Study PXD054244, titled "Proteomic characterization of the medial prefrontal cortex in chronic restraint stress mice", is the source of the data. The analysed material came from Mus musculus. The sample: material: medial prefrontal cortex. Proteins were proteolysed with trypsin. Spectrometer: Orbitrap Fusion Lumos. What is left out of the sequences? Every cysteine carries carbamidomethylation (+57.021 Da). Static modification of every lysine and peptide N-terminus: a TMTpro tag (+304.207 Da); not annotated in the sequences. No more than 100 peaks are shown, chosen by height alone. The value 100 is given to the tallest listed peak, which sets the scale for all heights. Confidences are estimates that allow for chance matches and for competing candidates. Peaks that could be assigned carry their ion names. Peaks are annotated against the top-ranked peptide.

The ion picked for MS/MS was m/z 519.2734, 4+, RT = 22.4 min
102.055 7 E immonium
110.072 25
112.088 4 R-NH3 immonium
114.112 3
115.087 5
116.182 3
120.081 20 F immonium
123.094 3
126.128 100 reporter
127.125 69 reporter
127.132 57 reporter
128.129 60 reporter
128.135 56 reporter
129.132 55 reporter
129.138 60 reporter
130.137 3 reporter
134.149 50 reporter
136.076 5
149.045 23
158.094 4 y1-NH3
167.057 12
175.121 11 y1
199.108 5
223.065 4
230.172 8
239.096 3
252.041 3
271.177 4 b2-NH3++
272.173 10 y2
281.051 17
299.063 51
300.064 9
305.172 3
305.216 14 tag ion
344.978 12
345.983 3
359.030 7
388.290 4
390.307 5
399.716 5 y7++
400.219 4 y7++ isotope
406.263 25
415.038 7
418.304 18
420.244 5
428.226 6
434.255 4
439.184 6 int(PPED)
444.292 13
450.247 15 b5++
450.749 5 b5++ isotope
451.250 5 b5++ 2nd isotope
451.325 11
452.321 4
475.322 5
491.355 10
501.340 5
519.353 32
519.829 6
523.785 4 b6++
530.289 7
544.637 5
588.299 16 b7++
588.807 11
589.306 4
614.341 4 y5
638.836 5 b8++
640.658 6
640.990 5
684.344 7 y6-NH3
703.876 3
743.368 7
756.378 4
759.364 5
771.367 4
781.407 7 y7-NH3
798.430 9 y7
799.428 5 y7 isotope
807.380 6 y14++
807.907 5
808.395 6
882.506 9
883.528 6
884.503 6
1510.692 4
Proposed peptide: RPPEDFETPSGERPR
Conf.: confident, 99%
Calculated mass: 2073.0564 Da; Share of listed intensity explained: 60%; Observed mass: 2073.064 Da; Order not shown by the fragments: P2-D5, P9-S10, G11-R13